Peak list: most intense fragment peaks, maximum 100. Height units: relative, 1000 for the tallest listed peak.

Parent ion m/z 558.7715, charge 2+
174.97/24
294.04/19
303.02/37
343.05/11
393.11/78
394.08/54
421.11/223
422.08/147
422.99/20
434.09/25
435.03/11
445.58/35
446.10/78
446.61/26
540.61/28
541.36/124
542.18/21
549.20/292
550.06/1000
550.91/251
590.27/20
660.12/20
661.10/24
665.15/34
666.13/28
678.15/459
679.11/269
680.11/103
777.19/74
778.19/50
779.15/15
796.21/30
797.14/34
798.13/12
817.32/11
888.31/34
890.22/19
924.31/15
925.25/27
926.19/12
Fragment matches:
- 174.97: y1+ +R
- 303.02: y2+ +Q
- 434.09: y3+ +M
- 549.20: y4+ +D
- 678.15: y5+ +E
- 777.19: y6+ +V
- 445.58: y7++ +L
- 660.12: y5-H2O+
- 661.10: y5-NH3+
- 421.11: b4-H2O+
- 665.15: b6-H2O+
- 796.21: b7-H2O+
- 924.31: b8-H2O+
- 925.25: b8-NH3+
- 550.06: prec-H2O++
- 926.19: b8-NH3+ iso1
Top hit: EPLVEDMQR
Certainty: near certain, 99%
Modifications: none
Chemical formula: C46H77N13O17S
Monoisotopic mass: 1115.5281 Da
Share of listed intensity explained: 61%
Backbone bonds with an ion: 7 of 8
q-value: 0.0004
Measured neutral mass: 1115.528 Da
Order taken from the database: E1-P2

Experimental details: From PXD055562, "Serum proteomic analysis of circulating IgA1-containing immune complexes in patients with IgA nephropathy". Sample origin: Homo sapiens. The proteins had been digested by trypsin. The instrument used was LTQ Orbitrap Velos. Fragment m/z values are accurate only to about 0.5.